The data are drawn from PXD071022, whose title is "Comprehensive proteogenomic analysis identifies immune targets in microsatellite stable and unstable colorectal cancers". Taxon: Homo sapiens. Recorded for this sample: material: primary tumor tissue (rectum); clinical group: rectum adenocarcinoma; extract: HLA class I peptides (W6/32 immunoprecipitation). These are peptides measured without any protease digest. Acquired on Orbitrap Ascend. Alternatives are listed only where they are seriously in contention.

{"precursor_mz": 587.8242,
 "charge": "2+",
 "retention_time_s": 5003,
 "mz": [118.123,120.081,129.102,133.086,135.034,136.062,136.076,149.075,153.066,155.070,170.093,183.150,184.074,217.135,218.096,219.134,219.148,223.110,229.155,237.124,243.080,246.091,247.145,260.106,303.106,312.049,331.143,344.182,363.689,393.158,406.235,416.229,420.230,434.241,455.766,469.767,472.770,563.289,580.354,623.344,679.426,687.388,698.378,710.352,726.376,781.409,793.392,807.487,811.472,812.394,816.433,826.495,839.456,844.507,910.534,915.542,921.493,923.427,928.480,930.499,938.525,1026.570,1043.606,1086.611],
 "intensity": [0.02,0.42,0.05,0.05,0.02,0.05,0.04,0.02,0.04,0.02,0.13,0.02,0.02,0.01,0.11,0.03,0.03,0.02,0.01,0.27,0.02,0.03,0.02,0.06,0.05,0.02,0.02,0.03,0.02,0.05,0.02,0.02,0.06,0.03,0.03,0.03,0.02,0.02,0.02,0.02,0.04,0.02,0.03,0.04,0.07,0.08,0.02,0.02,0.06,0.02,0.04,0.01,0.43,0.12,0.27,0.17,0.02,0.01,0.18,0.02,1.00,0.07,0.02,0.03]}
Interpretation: MQAPRAALVFA, 99%
Mods: none; Elemental formula: C53H87N15O13S; Precursor mass error: +0.8 ppm; Matched intensity: 66%; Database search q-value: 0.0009; Source protein: Transmembrane protein 154 (TMEM154, Q6P9G4); Residues: 1-11; Order taken from the database: P4-A7, F10-A11
Identified fragments:
938.53 b9
839.46 b8
120.08 F immonium
237.12 y2
910.53 a9
915.54 y9
844.51 y8
726.38 b7
1026.57 y10-NH3
260.11 b2
420.23 b8^2+
219.15 internal-VF-CO
469.77 b9^2+
698.38 a7
363.69 b7^2+
331.14 b3
243.08 b2-NH3
1043.61 y10
247.15 internal-VF
921.49 b9-NH3
Probably mixed in: NMFGTKFETV (2+), giving y2 219.13, b2 246.09, b3 393.16, y5 623.34, y7 781.41, y8 928.48